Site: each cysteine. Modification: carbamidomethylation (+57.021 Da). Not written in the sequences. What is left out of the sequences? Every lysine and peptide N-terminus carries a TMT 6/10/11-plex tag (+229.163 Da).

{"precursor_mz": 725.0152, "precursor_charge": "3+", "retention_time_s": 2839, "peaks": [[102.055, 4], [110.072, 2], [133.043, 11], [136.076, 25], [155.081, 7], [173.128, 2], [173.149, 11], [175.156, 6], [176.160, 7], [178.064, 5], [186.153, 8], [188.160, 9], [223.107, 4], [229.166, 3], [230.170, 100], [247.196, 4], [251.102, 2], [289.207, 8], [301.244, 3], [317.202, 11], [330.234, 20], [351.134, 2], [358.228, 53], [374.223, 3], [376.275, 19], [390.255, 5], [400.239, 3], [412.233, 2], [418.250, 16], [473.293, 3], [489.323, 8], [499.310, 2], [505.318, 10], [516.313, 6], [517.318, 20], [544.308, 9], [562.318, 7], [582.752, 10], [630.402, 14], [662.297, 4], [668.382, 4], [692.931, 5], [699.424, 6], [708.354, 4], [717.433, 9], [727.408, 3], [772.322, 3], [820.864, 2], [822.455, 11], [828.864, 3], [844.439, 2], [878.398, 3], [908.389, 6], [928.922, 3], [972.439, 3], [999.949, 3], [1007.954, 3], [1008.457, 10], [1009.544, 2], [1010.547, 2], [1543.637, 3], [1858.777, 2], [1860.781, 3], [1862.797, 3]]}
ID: no peptide assigned

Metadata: Origin (species): Homo sapiens. Experimental condition: run type: fraction series; material: corneal stroma tissue (surgical lenticule); clinical group: myopia; tmt channels: low myopia (3 pools) and high myopia (3 pools); fraction: fraction 8. Proteins were proteolysed with trypsin. Instrument used: Q Exactive. Fragmentation used: HCD.